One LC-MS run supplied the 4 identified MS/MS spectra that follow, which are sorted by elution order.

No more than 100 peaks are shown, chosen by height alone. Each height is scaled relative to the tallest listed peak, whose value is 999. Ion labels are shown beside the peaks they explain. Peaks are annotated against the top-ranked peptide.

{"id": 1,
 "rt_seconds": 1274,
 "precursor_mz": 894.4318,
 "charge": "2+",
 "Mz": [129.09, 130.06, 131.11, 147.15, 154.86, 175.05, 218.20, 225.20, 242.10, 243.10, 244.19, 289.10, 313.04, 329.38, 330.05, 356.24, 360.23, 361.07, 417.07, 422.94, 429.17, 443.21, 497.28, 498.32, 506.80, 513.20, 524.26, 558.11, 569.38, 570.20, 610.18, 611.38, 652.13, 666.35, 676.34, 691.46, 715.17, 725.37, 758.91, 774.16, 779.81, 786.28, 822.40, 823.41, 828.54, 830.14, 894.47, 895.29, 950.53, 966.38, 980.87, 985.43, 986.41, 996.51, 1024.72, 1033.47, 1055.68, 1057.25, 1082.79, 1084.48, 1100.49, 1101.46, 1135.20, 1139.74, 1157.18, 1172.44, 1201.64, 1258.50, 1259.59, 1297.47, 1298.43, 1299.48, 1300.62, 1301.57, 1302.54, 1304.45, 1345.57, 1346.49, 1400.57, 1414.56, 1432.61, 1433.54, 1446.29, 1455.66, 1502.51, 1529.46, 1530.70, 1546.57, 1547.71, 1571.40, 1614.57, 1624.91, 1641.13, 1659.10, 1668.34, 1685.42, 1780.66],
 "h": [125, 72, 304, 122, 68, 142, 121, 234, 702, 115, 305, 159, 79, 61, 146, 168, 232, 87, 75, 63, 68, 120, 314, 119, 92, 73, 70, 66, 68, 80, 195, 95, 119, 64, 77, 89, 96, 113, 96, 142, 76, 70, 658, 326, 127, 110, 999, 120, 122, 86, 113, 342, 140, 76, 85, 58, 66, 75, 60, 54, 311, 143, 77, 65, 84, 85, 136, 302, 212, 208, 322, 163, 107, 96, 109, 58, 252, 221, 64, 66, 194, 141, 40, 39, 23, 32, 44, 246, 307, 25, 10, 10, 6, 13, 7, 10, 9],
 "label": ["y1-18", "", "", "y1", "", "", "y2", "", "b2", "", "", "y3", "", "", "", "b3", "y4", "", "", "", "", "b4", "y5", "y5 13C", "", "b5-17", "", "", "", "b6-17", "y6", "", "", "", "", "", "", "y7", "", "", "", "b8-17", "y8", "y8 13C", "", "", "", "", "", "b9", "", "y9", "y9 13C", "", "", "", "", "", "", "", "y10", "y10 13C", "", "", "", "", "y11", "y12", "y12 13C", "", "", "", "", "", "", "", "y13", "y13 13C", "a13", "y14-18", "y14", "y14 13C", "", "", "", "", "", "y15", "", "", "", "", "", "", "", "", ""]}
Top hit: IQNSSGTDYPDIHAAAK
How sure: near certain

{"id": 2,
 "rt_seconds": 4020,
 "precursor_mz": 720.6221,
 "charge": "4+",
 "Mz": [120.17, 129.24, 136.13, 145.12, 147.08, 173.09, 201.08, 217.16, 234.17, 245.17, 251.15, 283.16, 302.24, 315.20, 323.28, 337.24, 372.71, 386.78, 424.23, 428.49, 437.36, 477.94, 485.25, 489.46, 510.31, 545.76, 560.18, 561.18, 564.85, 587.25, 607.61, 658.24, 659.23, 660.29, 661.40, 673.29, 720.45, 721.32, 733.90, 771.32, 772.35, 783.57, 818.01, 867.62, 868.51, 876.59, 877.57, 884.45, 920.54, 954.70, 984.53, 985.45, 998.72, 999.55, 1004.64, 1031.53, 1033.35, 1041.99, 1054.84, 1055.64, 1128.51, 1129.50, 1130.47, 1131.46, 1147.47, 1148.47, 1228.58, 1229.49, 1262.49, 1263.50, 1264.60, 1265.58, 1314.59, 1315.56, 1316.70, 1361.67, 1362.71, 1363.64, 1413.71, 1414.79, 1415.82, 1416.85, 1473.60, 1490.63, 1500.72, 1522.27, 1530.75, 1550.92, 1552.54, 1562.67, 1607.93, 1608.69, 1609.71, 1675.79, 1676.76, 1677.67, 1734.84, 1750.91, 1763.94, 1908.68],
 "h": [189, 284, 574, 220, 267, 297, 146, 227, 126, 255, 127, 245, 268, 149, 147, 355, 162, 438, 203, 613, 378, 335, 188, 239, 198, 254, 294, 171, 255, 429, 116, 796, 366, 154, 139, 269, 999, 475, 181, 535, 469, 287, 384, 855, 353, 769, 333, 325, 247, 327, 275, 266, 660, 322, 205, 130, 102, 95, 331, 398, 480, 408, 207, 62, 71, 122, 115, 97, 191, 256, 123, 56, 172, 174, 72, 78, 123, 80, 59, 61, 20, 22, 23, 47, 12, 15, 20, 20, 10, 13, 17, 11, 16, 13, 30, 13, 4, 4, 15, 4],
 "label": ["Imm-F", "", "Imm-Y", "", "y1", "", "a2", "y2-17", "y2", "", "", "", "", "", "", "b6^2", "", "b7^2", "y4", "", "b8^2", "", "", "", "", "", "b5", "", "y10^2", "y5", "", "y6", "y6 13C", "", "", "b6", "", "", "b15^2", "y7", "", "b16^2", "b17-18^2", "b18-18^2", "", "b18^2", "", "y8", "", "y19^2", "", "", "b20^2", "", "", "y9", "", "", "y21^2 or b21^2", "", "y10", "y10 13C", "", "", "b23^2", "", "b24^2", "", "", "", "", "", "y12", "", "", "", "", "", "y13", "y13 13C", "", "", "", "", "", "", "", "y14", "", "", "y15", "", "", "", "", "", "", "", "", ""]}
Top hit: NNHGHIVTVASAAGHVSVPFLLAYCSSK
How sure: very likely

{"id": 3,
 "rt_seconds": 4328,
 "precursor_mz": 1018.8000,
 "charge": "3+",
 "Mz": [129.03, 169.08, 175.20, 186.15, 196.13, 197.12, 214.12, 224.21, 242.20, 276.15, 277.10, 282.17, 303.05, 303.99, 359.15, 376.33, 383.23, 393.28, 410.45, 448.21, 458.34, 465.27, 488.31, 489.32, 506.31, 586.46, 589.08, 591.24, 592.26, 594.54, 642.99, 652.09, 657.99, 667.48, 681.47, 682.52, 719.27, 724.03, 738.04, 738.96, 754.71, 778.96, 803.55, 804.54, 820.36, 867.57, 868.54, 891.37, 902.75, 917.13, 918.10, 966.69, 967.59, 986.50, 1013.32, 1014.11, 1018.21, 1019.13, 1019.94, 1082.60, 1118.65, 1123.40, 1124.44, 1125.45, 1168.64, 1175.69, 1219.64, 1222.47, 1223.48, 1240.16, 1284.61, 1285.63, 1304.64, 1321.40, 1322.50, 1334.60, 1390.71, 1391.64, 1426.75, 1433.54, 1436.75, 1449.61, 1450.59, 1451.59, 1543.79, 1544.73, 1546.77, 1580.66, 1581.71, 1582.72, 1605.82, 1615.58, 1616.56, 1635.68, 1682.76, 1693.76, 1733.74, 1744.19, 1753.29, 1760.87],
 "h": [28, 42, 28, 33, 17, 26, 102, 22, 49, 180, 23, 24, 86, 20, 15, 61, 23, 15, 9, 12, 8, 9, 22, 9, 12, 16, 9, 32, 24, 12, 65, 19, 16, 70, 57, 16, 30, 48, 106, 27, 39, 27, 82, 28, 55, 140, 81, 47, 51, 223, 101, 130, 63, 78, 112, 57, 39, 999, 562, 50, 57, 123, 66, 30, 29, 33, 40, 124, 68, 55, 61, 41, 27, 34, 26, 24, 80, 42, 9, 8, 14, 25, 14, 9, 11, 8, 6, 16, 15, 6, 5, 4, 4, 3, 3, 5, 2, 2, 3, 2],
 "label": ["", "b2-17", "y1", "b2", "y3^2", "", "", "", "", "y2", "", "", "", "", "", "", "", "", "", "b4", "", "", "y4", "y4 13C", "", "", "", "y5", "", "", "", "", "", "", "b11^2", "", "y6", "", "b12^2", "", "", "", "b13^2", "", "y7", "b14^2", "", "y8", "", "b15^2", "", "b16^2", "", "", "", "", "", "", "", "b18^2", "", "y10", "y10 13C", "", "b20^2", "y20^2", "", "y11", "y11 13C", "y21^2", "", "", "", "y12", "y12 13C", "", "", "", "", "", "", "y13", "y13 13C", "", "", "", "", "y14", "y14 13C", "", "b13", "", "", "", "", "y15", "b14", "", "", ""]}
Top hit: ANFDKESERHFIMQVVCEATQCPDTR
How sure: very likely

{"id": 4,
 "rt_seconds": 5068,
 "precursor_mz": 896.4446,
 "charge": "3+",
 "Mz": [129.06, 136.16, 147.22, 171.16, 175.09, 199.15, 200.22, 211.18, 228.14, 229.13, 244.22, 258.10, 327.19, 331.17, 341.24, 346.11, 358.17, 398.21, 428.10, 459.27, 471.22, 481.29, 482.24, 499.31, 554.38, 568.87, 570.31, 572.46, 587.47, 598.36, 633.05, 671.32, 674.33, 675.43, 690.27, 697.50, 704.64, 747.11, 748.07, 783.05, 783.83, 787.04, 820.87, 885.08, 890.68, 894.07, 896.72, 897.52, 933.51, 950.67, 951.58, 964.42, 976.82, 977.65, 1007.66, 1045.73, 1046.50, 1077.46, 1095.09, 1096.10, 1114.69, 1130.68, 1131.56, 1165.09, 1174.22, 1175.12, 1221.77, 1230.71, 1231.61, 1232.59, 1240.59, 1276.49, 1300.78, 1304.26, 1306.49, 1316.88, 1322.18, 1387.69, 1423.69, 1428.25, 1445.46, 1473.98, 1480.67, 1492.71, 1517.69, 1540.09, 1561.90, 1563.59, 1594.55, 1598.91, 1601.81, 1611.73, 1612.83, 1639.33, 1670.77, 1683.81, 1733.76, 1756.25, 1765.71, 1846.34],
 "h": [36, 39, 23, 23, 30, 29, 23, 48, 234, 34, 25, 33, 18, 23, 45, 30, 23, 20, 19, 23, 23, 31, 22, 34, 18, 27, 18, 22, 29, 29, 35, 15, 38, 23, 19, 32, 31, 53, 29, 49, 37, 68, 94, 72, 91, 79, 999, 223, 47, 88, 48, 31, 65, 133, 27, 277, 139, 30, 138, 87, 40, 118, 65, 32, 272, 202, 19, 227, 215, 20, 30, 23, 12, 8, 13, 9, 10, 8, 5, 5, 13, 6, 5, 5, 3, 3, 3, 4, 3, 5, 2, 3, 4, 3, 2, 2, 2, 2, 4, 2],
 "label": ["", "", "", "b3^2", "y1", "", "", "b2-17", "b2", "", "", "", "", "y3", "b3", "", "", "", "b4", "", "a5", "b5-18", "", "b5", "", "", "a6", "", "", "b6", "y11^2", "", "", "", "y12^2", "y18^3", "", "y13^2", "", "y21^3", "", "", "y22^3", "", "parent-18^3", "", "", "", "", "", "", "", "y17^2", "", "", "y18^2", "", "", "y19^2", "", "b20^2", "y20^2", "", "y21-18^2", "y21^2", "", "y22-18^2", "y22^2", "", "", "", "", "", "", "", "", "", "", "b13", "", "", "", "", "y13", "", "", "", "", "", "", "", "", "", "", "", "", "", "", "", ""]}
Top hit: VQISAVHSEEDIDRCVEAFVEVGR
How sure: very likely

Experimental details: Organism(s): Homo sapiens. The digest was prepared with trypsin. Mass spectrometer Orbitrap Fusion, fragmentation HCD. Expect fragment mass errors of up to 0.5 m/z.